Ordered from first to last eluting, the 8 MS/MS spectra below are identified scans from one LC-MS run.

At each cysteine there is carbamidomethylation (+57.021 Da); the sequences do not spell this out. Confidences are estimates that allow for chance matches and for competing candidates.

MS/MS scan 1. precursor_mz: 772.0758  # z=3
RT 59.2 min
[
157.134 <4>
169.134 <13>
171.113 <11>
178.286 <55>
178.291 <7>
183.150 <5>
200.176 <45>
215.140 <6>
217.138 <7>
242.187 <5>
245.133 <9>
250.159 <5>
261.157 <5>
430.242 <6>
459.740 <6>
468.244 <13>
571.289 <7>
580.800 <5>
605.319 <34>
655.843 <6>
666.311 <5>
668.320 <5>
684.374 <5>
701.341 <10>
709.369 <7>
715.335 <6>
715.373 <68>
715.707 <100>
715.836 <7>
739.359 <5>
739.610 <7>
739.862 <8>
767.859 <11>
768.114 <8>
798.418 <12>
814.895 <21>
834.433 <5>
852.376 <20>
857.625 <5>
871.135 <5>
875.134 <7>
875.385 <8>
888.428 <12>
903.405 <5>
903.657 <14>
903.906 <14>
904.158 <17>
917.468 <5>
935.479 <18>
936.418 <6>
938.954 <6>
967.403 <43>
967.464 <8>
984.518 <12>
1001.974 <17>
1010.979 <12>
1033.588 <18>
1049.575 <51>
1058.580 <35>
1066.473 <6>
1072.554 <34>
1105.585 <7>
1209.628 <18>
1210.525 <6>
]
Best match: AVPVCGHLGLTPQSVNIFGGYK (0.90)
Intensity explained: 35%
Measured neutral mass: 2313.206 Da
Labelled peaks: b2 171.113 | b3-18 250.159 | y5 571.289 | y11^2+ 605.319 | y12^2+ 655.843 | y6 684.374 | b14^2+ 709.369 | y20^3+ 715.373 | y20^3+ iso1 715.707 | y7 798.418 | b8 834.433 | y9 984.518 | y20^2+ 1072.554 | b11 1105.585 | y11 1209.628

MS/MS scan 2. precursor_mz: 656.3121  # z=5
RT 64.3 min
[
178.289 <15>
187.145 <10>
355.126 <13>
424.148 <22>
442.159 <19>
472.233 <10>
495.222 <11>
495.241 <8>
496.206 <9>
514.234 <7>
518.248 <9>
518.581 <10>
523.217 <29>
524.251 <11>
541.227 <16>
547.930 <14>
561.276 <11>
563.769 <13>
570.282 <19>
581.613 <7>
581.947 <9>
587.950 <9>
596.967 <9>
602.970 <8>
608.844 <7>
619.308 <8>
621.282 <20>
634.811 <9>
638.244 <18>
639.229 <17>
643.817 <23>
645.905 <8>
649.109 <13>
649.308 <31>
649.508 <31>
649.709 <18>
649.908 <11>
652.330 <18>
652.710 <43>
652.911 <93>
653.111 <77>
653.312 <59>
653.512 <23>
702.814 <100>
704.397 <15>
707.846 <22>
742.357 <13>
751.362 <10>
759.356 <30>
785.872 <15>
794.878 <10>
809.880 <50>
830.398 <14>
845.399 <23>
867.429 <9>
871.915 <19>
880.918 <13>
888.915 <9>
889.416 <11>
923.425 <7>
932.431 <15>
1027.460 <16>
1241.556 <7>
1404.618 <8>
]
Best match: KDLELGGHMASFQSSATIYDVCFNHFFR (0.90)
Intensity explained: 66%
Measured neutral mass: 3276.524 Da
Labelled peaks: b13^3+ 472.233 | y7^2+ 514.234 | b10-17^2+ 518.248 | b11-18^2+ 561.276 | y8^2+ 563.769 | b11^2+ 570.282 | y9^2+ 621.282 | b12-18^2+ 634.811 | b12^2+ 643.817 | precursor-18^5+ 652.710 | precursor-17^5+ 652.911 | precursor-17^5+ iso1 653.111 | precursor-17^5+ iso2 653.312 | precursor-17^5+ iso3 653.512 | y10^2+ 702.814 | b13^2+ 707.846 | b14-18^2+ 742.357 | b14^2+ 751.362 | y11^2+ 759.356 | b15-18^2+ 785.872 | b15^2+ 794.878 | y12^2+ 809.880 | b16^2+ 830.398 | y13^2+ 845.399 | y6 867.429 | b17-18^2+ 871.915 | b17^2+ 880.918 | y14^2+ 888.915 | y14^2+ iso1 889.416 | y15-18^2+ 923.425 | y15^2+ 932.431 | y7 1027.460 | y9 1241.556 | y10 1404.618

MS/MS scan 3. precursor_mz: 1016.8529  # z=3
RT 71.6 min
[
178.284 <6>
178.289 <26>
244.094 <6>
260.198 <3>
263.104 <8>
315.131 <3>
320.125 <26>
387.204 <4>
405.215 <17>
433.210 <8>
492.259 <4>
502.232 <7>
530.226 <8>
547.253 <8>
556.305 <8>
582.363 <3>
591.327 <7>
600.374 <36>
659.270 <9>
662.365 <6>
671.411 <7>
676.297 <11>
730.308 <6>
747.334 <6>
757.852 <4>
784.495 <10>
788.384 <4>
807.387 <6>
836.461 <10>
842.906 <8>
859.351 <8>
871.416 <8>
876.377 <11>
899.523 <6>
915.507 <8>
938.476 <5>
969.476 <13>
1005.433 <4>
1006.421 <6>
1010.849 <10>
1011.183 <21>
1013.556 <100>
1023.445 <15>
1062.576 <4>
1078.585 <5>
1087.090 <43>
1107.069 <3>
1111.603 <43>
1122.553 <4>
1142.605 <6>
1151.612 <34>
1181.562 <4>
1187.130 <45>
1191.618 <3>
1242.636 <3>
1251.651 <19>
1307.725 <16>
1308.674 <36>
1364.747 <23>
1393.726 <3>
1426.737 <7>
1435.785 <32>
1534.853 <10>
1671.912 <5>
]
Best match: FDGLNEAEFPGTVHVAGPVPDDIAPGSVLK (0.99)
Intensity explained: 89%
Measured neutral mass: 3047.537 Da
Labelled peaks: NE internal 244.094 | y2 260.198 | b2 263.104 | NEA internal 315.131 | b3 320.125 | a4 405.215 | b4 433.210 | PGTVH internal 492.259 | b5-17 530.226 | b5 547.253 | y11^2+ 556.305 | y6-18 582.363 | PGTVHV internal 591.327 | y6 600.374 | b6-17 659.270 | y7 671.411 | b6 676.297 | b7-17 730.308 | b7 747.334 | b14^2+ 757.852 | y8 784.495 | b15^2+ 807.387 | y17^2+ 836.461 | b16^2+ 842.906 | b8-17 859.351 | b17^2+ 871.416 | b8 876.377 | y9 899.523 | b19^2+ 969.476 | b9-18 1005.433 | b9-17 1006.421 | precursor-18^3+ 1010.849 | precursor-17^3+ 1011.183 | y21^2+ 1013.556 | b9 1023.445 | y22-17^2+ 1078.585 | y22^2+ 1087.090 | y11 1111.603 | y23-18^2+ 1142.605 | y23^2+ 1151.612 | y24^2+ 1187.130 | y25-18^2+ 1242.636 | y25^2+ 1251.651 | y13 1307.725 | y26^2+ 1308.674 | y14 1364.747 | y28^2+ 1393.726 | y15 1435.785 | y16 1534.853 | y17 1671.912

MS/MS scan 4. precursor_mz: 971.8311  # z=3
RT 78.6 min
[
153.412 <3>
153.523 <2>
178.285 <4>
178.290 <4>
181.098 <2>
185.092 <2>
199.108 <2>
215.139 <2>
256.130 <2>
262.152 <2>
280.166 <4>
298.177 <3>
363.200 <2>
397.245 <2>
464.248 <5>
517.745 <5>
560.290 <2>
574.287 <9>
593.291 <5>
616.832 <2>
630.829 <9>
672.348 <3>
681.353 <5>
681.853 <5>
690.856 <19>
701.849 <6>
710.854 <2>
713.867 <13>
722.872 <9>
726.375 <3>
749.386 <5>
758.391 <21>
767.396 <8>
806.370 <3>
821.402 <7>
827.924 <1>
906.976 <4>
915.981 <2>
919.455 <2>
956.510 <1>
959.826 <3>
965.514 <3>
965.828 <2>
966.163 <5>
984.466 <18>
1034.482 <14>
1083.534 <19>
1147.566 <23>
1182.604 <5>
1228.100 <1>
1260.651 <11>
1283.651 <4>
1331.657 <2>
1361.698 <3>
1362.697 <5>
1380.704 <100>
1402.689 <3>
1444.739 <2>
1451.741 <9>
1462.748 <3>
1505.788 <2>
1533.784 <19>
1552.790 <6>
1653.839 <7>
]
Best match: LEREYDLDLITTAPTVVYEVETTSR (0.99)
Intensity explained: 88%
Measured neutral mass: 2912.471 Da
Labelled peaks: PT-18 internal 181.098 | PT internal 199.108 | a2 215.139 | b4-17^2+ 256.130 | y2 262.152 | PTV-18 internal 280.166 | PTV internal 298.177 | y3 363.200 | PTVV internal 397.245 | y4 464.248 | b8^2+ 517.745 | b9^2+ 574.287 | y5 593.291 | b10^2+ 630.829 | b11-18^2+ 672.348 | b11^2+ 681.353 | y12-18^2+ 681.853 | y12^2+ 690.856 | b12-18^2+ 722.872 | y13^2+ 726.375 | b13-18^2+ 758.391 | b13^2+ 767.396 | b6 806.370 | y7 821.402 | b16-18^2+ 906.976 | b16^2+ 915.981 | b7 919.455 | b17-18^2+ 956.510 | b17^2+ 965.514 | precursor-18^3+ 965.828 | precursor-17^3+ 966.163 | y8 984.466 | b8 1034.482 | y9 1083.534 | b9 1147.566 | y10 1182.604 | b10 1260.651 | y11 1283.651 | b11 1361.698 | y12-18 1362.697 | y12 1380.704 | b12-18 1444.739 | y13 1451.741 | b12 1462.748 | a13 1505.788 | b13 1533.784 | y14 1552.790 | y15 1653.839

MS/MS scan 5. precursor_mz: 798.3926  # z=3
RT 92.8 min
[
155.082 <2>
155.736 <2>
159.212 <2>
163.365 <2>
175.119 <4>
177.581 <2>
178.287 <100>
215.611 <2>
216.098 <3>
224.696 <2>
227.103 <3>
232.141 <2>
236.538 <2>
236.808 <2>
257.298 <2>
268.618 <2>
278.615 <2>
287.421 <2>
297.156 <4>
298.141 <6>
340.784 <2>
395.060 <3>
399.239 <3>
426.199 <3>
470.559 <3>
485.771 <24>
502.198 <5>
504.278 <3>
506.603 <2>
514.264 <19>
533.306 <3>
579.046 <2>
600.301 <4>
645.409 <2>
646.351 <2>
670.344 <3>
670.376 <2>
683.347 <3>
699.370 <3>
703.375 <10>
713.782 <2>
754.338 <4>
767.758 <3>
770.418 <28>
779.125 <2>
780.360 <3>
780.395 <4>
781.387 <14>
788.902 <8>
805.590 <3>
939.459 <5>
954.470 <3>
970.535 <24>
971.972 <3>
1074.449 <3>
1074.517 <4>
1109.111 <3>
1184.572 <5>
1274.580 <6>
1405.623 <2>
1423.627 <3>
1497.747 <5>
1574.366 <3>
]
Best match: TNAVDVVLM(+15.99)DMSMPGIGGLEATR (0.85); alternatively TNAVDVVLMDM(+15.99)SMPGIGGLEATR (0.05)
Too few site-determining ions to place the modification firmly.
Intensity explained: 23%
Measured neutral mass: 2392.156 Da
Labelled peaks for the leading candidate: y1 175.119 | b2 216.098 | y10^2+ 485.771 | b6 600.301 | y6 646.351 | b7 699.370 | y7 703.375 | y10 970.535 | b10 1074.517 | b12-18 1274.580 | b13-18 1405.623 | b13 1423.627

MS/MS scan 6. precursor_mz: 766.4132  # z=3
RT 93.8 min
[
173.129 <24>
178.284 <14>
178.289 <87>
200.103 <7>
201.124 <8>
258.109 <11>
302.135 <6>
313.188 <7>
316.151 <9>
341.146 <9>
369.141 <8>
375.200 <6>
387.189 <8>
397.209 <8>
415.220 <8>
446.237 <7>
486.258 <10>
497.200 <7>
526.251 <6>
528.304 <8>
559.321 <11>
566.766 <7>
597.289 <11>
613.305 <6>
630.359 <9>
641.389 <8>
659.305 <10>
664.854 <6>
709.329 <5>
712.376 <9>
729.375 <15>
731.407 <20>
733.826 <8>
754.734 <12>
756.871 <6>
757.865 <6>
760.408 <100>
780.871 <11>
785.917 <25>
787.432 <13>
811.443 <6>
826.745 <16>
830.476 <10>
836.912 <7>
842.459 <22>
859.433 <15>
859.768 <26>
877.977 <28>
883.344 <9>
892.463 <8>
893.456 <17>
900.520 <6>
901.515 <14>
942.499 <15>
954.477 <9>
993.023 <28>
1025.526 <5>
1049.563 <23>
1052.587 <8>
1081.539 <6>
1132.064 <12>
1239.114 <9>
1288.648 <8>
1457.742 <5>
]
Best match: QALTEALIEFEGALVVVSHDR (0.99)
Intensity explained: 42%
Measured neutral mass: 2296.218 Da
Labelled peaks: b2 200.103 | EGA internal 258.109 | TEA internal 302.135 | b3 313.188 | b4-17 397.209 | ALTE internal 415.220 | b5-17 526.251 | b6-17 597.289 | y5 613.305 | y12^2+ 664.854 | y6 712.376 | y13^2+ 729.375 | precursor-18^3+ 760.408 | y14^2+ 785.917 | y7 811.443 | y15^2+ 842.459 | y16^2+ 877.977 | y17^2+ 942.499 | y18^2+ 993.023 | y19^2+ 1049.563 | y10 1052.587 | y13 1457.742

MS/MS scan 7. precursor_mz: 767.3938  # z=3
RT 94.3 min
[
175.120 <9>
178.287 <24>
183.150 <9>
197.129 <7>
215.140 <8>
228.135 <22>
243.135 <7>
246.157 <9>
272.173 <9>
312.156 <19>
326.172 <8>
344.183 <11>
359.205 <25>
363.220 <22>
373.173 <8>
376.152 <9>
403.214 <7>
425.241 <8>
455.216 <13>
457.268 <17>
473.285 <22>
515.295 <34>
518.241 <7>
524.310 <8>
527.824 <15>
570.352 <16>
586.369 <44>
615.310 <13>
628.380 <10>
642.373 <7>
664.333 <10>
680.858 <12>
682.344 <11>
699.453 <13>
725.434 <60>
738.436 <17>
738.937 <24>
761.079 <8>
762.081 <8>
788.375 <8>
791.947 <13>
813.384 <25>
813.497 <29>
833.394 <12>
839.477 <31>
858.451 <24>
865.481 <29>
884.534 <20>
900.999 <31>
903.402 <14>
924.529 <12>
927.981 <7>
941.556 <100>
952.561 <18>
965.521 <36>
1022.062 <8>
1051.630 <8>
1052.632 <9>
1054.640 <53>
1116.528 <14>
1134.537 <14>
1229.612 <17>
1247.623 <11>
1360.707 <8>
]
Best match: ELGFPGLVTGVLDVDGNVDMPR (0.90)
Intensity explained: 6%
Measured neutral mass: 2299.160 Da
Labelled peaks: y1 175.120 | a2 215.140 | b2 243.135 | y2 272.173 | y3 403.214 | y4 518.241 | y7 788.375 | y8 903.402
Further peaks fit a co-eluting peptide: LTEILSETCSIIGANILNIAR, 3+, precursor 767.76. Ions: y2 246.157 | b3 344.183 | b4 457.268 | y4 473.285 | b5 570.352 | y5 586.369 | y6 699.453 | y7 813.497 | y8 884.534 | y9 941.556 | y10 1054.640 | b10 1134.537 | b11 1247.623 | b12 1360.707

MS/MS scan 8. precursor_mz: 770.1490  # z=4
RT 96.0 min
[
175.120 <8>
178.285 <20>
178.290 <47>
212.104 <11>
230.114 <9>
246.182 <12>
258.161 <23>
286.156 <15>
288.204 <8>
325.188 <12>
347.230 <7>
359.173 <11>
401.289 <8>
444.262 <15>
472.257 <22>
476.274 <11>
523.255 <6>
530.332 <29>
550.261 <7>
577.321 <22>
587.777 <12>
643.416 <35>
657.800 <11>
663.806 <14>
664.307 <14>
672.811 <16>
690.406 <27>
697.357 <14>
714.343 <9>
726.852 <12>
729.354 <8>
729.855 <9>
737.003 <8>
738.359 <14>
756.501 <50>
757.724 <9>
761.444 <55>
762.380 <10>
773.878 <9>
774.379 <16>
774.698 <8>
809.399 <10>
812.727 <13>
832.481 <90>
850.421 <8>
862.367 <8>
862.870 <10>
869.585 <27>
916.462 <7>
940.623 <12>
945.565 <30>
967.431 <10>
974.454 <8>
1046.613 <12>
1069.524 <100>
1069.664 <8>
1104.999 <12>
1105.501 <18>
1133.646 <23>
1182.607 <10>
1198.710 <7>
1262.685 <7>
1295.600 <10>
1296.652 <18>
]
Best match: WVSLPGEGGHVDFAPNSEEEAIILEILR (0.90)
Intensity explained: 26%
Measured neutral mass: 3076.567 Da
Labelled peaks: y1 175.120 | a2 258.161 | b2 286.156 | y2 288.204 | y3 401.289 | y4 530.332 | y5 643.416 | b14^2+ 726.852 | y6 756.501 | y7 869.585 | y8 940.623 | y9 1069.664 | b21^2+ 1104.999 | b21^2+ iso1 1105.501 | y10 1198.710 | y24^2+ 1296.652

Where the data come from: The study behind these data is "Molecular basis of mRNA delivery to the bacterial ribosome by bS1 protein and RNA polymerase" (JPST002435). Taxon: Escherichia coli. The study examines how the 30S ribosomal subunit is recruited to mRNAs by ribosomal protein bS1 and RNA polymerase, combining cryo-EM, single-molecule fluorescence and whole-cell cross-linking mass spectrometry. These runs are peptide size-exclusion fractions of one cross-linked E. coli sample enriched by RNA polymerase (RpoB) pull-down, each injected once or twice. Sample conditions: fraction: peptide SEC fraction 7. The sample was digested using trypsin. Fragmentation: HCD; instrument: Orbitrap Fusion Lumos.